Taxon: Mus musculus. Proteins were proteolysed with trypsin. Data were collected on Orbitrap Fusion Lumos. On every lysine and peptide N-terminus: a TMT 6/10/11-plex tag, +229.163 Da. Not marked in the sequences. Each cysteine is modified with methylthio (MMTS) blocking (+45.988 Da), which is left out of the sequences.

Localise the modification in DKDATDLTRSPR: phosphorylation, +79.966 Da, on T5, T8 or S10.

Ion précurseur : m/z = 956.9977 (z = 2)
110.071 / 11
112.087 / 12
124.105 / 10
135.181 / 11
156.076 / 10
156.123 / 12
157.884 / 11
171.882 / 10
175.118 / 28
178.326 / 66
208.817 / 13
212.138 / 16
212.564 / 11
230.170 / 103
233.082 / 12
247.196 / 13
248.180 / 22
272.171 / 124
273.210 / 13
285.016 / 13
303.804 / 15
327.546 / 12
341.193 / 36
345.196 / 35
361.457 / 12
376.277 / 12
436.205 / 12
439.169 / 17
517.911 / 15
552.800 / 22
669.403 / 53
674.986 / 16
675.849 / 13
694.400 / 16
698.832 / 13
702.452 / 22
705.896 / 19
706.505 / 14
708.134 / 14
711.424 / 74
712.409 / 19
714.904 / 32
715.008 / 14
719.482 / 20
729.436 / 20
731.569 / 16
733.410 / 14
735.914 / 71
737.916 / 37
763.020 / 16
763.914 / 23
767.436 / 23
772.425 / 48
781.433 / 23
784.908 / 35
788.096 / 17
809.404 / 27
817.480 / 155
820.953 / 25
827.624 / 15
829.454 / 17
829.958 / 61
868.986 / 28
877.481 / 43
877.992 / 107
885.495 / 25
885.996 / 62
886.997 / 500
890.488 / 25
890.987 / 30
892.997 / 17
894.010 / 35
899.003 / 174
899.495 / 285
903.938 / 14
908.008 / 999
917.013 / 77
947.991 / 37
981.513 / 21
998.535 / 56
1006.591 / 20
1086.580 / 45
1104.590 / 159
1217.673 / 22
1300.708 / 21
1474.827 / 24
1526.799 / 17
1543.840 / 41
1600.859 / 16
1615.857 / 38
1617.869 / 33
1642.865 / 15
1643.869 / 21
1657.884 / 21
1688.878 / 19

Looking at y3 at 439.169, b9^2 at 737.916 and b9 at 1474.827, the match is with S10, not with T8. Checked against b9^2 at 737.916, y6 at 809.404 and b6 at 1104.590: S10 fits, no fit for T5. The answer is S10, corresponding to DKDATDLTRS[Phospho]PR.

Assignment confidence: confident
Assigned peaks: 175.12 (y1), 272.17 (y2), 439.17 (y3), 809.40 (y6), 784.91 (y11^2), 345.20 (b1), 702.45 (b2), 817.48 (b3), 1104.59 (b6), 552.80 (b6^2), 1217.67 (b7), 1474.83 (b9), 737.92 (b9^2), 341.19 (y3-98), 711.42 (y6-98), 998.54 (y9-98), 735.91 (y11-98^2), 1086.58 (b6-18), 1300.71 (b8-18), 1543.84 (b10-98), 772.43 (b10-98^2), 820.95 (b11-98^2), 908.01 (precursor-98^2), 947.99 (precursor-18^2), 112.09 (imm. R-17), 230.17 (tag ion)